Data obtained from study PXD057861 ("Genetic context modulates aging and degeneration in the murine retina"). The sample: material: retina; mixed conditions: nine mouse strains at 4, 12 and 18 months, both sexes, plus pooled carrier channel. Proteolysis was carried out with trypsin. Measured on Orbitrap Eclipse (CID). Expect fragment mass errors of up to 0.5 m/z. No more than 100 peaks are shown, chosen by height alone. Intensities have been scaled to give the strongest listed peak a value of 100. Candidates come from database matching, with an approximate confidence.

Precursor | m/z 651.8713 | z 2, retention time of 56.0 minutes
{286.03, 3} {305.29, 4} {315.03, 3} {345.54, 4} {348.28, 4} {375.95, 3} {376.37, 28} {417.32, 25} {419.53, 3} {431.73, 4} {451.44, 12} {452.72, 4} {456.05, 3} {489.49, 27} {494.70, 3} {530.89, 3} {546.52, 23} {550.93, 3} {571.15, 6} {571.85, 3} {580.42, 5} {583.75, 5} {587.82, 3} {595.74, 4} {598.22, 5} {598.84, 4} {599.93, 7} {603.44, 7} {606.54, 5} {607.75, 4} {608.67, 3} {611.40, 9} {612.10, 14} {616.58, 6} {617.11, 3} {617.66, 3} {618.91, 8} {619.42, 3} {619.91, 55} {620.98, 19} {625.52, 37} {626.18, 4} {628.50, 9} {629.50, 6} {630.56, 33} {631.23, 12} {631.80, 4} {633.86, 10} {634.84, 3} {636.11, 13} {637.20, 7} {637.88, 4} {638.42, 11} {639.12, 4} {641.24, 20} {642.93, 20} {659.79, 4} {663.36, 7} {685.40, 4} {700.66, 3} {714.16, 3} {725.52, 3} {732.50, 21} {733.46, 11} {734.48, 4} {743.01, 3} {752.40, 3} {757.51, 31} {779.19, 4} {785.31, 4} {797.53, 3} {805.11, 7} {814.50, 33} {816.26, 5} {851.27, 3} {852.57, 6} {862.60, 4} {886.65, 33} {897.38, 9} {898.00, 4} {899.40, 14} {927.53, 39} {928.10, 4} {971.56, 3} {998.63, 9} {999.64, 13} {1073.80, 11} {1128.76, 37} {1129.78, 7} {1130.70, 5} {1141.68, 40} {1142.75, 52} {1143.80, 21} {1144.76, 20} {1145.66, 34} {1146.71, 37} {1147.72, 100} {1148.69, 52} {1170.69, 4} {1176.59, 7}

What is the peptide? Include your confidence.
1. [TMTpro]-ALGPGGELER	0.99

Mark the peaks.
* 927.53 = y9
* 625.52 = b4-H2O
* 1128.76 = b9
* 886.65 = b7
* 814.50 = y8
* 757.51 = y7
* 376.37 = b1
* 489.49 = b2
* 417.32 = y3
* 546.52 = b3
* 642.93 = p-H2O^2
* 999.64 = b8
* 603.44 = y5
* 1129.78 = b9 iso1
* 348.28 = a1
* 700.66 = b5
* 797.53 = y8-NH3

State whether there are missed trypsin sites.
No, none.